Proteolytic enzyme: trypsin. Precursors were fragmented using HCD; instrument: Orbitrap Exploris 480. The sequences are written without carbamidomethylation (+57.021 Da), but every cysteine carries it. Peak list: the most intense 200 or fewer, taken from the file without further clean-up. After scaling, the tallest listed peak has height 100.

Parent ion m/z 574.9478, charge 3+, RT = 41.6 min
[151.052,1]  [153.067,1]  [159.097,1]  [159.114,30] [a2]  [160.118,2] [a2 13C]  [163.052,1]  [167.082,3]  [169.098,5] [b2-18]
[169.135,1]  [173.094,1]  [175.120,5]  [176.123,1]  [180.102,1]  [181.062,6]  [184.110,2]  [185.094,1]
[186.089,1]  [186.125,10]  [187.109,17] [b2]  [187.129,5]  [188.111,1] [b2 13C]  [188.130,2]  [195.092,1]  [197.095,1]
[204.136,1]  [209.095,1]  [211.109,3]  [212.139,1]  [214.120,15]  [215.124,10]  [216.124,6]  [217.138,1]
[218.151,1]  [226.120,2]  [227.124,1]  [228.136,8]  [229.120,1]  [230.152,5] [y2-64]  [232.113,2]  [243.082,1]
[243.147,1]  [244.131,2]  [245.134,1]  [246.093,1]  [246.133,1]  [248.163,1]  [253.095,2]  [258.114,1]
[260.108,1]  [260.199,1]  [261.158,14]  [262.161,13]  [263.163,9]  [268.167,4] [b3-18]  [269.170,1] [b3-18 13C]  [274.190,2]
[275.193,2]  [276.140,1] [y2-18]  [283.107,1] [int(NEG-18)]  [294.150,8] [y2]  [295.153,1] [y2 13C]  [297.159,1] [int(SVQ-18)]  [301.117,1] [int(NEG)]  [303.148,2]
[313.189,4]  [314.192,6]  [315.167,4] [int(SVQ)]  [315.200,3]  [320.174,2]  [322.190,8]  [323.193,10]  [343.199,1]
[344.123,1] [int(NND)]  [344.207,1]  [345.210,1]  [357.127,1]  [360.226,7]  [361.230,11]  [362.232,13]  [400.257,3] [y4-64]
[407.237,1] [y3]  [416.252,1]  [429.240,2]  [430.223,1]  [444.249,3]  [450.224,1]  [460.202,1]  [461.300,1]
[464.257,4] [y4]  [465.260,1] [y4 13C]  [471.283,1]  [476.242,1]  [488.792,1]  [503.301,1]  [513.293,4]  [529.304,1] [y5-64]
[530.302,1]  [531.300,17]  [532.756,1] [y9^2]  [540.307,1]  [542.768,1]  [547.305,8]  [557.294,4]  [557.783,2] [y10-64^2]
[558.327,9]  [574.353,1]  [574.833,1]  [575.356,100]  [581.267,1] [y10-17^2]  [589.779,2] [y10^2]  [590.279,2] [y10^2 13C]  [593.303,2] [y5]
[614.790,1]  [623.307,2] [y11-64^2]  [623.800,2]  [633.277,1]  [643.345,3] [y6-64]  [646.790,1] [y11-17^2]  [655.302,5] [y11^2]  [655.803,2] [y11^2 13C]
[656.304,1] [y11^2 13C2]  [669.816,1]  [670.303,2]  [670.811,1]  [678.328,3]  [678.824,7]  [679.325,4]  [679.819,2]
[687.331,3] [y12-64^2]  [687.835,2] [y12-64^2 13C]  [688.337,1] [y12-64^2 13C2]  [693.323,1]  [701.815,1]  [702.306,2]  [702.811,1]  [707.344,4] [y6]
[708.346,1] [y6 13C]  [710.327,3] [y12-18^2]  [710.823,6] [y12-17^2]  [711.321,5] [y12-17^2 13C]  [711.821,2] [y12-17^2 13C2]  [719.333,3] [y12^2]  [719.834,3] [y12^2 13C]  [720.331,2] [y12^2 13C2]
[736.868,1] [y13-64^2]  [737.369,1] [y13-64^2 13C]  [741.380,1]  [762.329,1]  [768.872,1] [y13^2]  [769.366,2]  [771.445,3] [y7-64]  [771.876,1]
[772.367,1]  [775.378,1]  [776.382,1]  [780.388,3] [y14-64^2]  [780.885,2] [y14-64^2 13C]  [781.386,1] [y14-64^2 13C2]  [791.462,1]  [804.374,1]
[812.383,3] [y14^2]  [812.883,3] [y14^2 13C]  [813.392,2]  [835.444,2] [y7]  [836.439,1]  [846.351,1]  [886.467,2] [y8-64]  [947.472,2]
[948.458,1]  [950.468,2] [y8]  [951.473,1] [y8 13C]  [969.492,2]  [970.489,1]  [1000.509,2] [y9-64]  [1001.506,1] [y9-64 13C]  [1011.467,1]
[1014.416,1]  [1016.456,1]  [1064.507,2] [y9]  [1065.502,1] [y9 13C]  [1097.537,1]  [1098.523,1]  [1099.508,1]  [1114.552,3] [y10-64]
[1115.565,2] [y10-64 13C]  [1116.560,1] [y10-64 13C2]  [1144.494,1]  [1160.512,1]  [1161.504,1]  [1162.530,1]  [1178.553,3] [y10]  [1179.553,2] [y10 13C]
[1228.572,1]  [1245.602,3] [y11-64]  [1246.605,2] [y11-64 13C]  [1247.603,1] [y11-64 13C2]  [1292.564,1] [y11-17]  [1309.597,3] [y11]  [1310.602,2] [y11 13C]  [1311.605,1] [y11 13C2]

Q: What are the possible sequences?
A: VSVQMNNDKNEGLM[+15.9949]K
Conf.: 99%

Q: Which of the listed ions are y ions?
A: y2, y3, y4, y5, y6, y7, y8, y9, y10, y11, y12, y13 and y14.

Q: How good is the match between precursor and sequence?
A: That is an error of +8.1 ppm, since the calculated m/z is 574.9432.